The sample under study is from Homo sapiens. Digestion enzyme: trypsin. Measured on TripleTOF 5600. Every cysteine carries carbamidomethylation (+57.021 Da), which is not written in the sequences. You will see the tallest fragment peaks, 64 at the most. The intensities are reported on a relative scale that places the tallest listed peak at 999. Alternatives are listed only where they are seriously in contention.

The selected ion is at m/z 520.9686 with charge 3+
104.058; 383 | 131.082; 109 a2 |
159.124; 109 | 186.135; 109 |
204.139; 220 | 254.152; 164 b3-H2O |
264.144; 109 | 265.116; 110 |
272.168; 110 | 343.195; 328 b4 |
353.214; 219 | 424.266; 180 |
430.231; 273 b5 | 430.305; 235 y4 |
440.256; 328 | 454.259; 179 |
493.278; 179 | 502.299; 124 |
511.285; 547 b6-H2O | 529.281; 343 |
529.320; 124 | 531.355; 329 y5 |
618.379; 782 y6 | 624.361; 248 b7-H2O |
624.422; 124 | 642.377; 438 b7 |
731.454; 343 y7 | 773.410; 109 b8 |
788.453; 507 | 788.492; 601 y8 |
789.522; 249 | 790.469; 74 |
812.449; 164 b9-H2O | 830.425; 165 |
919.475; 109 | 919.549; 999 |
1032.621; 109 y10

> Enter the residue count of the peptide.
Peptide length = 16 residues.

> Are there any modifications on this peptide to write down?
No, none to report.

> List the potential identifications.
SALASVIMGLSTILGK
Estimated probability: 0.99